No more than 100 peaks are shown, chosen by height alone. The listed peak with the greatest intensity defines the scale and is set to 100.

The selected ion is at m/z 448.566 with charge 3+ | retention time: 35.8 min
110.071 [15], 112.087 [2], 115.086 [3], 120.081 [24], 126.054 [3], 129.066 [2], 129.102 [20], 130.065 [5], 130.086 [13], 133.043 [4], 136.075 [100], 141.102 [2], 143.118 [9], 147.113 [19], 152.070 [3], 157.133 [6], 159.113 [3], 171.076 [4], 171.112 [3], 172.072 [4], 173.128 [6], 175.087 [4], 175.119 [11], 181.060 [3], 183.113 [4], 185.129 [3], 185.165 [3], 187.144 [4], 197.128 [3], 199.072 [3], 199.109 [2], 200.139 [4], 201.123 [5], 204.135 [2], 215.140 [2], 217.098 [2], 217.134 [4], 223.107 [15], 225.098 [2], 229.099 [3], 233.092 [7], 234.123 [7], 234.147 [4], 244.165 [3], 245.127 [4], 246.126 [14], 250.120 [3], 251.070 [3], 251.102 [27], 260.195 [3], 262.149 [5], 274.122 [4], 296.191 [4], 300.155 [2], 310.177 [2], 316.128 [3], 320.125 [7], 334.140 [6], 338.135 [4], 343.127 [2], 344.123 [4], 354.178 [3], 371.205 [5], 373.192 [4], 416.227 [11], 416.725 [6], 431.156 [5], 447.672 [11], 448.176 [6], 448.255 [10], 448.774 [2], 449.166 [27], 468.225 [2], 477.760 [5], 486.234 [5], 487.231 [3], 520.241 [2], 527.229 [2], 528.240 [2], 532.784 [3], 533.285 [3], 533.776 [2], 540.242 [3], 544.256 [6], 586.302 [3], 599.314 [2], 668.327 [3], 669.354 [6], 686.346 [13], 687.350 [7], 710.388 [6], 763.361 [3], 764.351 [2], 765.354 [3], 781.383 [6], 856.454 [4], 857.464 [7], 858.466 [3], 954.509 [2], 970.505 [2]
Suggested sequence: C[Carbamidomethyl]LVNGLSLDHSK isolated at M+1
Probability correct: 90%
Alternatives: -
Modified residues: carbamidomethylation on C1; Formula: C56H95N17O19S; Calculated monoisotopic mass: 1341.6711 Da; Intensity explained: 26%; Bonds covered: 10 of 11; Residues the ladder does not order: C1-L2
Peak identities: 110.071 Imm-H, 129.102 y1-H2O, 130.086 y1-NH3, 133.043 a1, 147.113 y1, 234.147 y2, 246.126 a2, 274.122 b2, 300.155 y5^2, 354.178 y3-NH3, 371.205 y3, 373.192 b3, 468.225 y4-H2O, 486.234 y4, 487.231 b4, 527.229 b5-NH3, 544.256 b5, 599.314 y5, 668.327 y6-H2O, 686.346 y6, 687.350 y6 13C, 856.454 y8, 857.464 b8, 858.466 b8 13C, 970.505 y9

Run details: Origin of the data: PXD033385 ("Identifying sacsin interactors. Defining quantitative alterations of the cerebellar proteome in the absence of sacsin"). Species listed for the study: Homo sapiens and Mus musculus. Experimental condition: strain: C57BL/6; material: cerebellum; genotype: Sacs knockout; extract: whole tissue lysate (8 M urea); method: Orbitrap Exploris 480. Digestion: trypsin. The peptide ions were fragmented by HCD.